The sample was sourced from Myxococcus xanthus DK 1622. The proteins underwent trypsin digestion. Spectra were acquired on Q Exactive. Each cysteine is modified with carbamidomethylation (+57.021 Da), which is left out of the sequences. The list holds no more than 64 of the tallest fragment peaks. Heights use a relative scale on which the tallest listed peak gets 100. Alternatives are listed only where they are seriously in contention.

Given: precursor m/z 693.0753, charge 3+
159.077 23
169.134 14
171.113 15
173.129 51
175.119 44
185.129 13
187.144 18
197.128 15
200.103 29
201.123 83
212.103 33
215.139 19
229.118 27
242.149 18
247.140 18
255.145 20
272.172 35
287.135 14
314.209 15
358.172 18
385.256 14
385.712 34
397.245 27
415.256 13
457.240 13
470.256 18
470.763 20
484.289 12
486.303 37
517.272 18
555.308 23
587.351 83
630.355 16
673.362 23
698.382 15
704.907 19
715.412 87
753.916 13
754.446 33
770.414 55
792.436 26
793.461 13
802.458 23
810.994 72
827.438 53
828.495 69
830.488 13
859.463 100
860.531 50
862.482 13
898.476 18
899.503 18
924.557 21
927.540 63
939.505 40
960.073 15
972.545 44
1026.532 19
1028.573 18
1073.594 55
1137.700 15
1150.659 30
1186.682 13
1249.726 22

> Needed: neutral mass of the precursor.
2076.204 Da. Working: subtract the proton mass 1.00728 from the m/z, then multiply by 3.

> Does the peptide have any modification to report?
No reportable modification.

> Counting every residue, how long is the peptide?
19 residues.

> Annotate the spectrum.
175.119  y1
272.172  y2
385.256  y3
486.303  y4
587.351  y5
715.412  y6
828.495  y7
1137.700  y10
754.446  y13++
810.994  y14++
860.531  y15++
924.557  y16++
960.073  y17++
159.077  b2
358.172  b4
457.240  b5
470.763  b9++
1150.659  b11
1249.726  b12
255.145  y2-NH3
698.382  y6-NH3
212.103  b3-H2O
187.144  internal TL-CO
197.128  internal TL-H2O
200.103  internal AQ
215.139  internal TL
242.149  internal LQ
287.135  internal SAQ
484.289  internal LVRD

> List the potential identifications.
ASAQVLVRDPLVLQTTLPR, 0.99
Probable co-eluting peptide: SLLTLGNTALIDR (2+), giving b2 201.123, b3 314.209, b4 415.256, y8 859.463, y9 972.545, y10 1073.594, y11 1186.682